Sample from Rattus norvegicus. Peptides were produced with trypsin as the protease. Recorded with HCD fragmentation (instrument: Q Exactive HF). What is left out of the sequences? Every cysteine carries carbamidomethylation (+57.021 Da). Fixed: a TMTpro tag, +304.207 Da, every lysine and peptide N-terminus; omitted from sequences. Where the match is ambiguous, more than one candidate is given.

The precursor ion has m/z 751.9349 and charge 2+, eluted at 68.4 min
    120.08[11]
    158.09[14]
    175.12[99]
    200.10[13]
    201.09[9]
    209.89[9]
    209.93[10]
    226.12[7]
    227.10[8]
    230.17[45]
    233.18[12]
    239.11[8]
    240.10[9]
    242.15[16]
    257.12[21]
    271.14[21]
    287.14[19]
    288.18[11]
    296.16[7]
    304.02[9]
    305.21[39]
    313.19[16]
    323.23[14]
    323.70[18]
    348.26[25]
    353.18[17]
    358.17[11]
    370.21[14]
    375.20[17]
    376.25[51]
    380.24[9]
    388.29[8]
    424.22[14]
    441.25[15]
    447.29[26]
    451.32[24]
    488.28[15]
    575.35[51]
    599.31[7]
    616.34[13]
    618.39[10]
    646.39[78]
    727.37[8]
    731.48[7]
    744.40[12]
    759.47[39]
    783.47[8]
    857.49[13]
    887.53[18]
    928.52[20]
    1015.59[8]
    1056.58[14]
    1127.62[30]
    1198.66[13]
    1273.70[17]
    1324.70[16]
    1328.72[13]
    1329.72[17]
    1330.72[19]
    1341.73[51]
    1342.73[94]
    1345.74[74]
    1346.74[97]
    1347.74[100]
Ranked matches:
#1 AAQAIQQLAER (prob. 0.99)
Formula: C58[13C]7H112N18[15N]2O20
Mass error: +1.0 ppm
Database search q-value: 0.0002
Taxon: Rattus norvegicus
Observed mass: 1501.855 Da
Stretches of unproven order: A9-E10
Fragment matches:
    120.08[11] none
    158.09[14] y1-17
    175.12[99] y1
    200.10[13] none
    201.09[9] none
    209.89[9] none
    209.93[10] none
    226.12[7] none
    227.10[8] none
    230.17[45] none
    233.18[12] none
    239.11[8] none
    240.10[9] none
    242.15[16] none
    257.12[21] none
    271.14[21] int(AQA)
    287.14[19] y2-17
    288.18[11] none
    296.16[7] none
    304.02[9] none
    305.21[39] whole tag
    313.19[16] int(QAI)
    323.23[14] none
    323.70[18] none
    348.26[25] a1
    353.18[17] none
    358.17[11] y3-17
    370.21[14] int(IQQ)
    375.20[17] y3
    376.25[51] b1
    380.24[9] none
    388.29[8] none
    424.22[14] none
    441.25[15] int(QAIQ)
    447.29[26] b2
    451.32[24] none
    488.28[15] y4
    575.35[51] b3
    599.31[7] y5-17
    616.34[13] y5
    618.39[10] a4
    646.39[78] b4
    727.37[8] y6-17
    731.48[7] a5
    744.40[12] y6
    759.47[39] b5
    783.47[8] none
    857.49[13] y7
    887.53[18] b6
    928.52[20] y8
    1015.59[8] b7
    1056.58[14] y9
    1127.62[30] y10
    1198.66[13] none
    1273.70[17] none
    1324.70[16] none
    1328.72[13] none
    1329.72[17] none
    1330.72[19] none
    1341.73[51] none
    1342.73[94] none
    1345.74[74] none
    1346.74[97] none
    1347.74[100] none